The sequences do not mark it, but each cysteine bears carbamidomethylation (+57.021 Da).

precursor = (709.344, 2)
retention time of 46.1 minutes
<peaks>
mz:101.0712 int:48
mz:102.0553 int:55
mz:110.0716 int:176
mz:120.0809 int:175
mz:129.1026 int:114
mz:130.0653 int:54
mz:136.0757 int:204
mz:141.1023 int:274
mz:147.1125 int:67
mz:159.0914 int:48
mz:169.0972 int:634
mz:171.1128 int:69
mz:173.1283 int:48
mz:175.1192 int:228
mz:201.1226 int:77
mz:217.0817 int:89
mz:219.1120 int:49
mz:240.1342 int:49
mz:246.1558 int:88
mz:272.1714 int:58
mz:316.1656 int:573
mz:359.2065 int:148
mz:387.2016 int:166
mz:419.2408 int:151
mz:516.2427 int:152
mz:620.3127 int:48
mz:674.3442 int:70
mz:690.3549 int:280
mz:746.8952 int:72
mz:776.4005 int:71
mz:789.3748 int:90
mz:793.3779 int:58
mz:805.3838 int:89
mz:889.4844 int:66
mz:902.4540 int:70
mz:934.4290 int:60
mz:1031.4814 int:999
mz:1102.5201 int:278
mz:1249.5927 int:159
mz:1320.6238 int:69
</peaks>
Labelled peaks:
* 175.1192 = y1+
* 246.1558 = y2+
* 674.3442 = y6+
* 789.3748 = y7+
* 902.4540 = y8+
* 1031.4814 = y9+
* 1102.5201 = y10+
* 217.0817 = b2+
* 102.0553 = imm E
Peptide: TDVAELDAELDAR (confidence 0.99)
Modified residues: none | Share of listed intensity explained: 31% | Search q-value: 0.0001 | Protein match: Urease accessory protein UreF (ureF, Q0RQS3) | Position in protein: 58-70 | Taxon: Frankia alni | Measured neutral mass: 1416.673 Da

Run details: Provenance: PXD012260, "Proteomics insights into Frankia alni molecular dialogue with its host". Sample species: Frankia alni ACN14a. The sample: strain: ACN14a. Proteolytic enzyme: trypsin. The mass spectrometer was Q Exactive.